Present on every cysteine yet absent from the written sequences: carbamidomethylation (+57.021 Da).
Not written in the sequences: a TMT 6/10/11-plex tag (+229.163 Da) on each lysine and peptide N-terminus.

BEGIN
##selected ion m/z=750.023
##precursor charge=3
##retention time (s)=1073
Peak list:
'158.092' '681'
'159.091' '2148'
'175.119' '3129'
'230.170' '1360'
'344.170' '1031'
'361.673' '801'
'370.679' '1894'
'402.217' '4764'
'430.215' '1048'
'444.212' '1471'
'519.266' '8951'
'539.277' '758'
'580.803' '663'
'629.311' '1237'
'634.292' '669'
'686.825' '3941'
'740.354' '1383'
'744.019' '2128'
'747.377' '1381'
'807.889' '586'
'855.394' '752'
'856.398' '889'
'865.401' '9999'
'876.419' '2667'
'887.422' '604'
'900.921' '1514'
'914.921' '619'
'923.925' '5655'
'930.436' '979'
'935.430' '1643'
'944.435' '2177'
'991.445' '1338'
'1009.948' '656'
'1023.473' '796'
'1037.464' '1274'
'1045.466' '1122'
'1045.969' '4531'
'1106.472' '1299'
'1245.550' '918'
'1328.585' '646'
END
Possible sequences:
  GDHSNFVRDDELDASWR 0.99
Modified residues: only the fixed ones
Elemental formula: C93[13C]4H143N28[15N]O33
Monoisotopic mass: 2247.0508 Da
Bond coverage: 13 of 16
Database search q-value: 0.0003
Protein: Glucose-6-phosphate 1-dehydrogenase (CTHT_0057650, G0SCL4)
Protein's organism: Chaetomium thermophilum
Residues whose order the peaks leave open: G1-D2, S4-N5, V7-R8
Marked peaks:
- y1-NH3, 158.092
- Imm-W, 159.091
- y1, 175.119
- intact tag, 230.170
- y2-NH3, 344.170
- b5-H2O^2+, 361.673
- b5^2+, 370.679
- b2, 402.217
- y3-H2O, 430.215
- b6^2+, 444.212
- y4, 519.266
- b3, 539.277
- b9^2+, 629.311
- y5, 634.292
- b10^2+, 686.825
- b5, 740.354
- p-H2O^3+, 744.019
- y6, 747.377
- b12^2+, 807.889
- y14^2+, 855.394
- b13-H2O^2+, 856.398
- b13^2+, 865.401
- y7, 876.419
- b6, 887.422
- b14^2+, 900.921
- y15-H2O^2+, 914.921
- y15^2+, 923.925
- b15-H2O^2+, 935.430
- b15^2+, 944.435
- y8, 991.445
- y9, 1106.472
- y10-NH3, 1245.550

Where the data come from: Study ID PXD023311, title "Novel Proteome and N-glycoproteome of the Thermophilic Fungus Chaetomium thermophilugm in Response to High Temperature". The sample is from Thermochaetoides thermophila. Experimental condition: strain: CGMCC 3.17990; material: mycelium; medium: CCM medium; time: 3 days growth; temperature: 30, 50 and 55 °C mixed in one TMT set; fraction: 4. Protease: trypsin. Setup: Q Exactive Plus, HCD.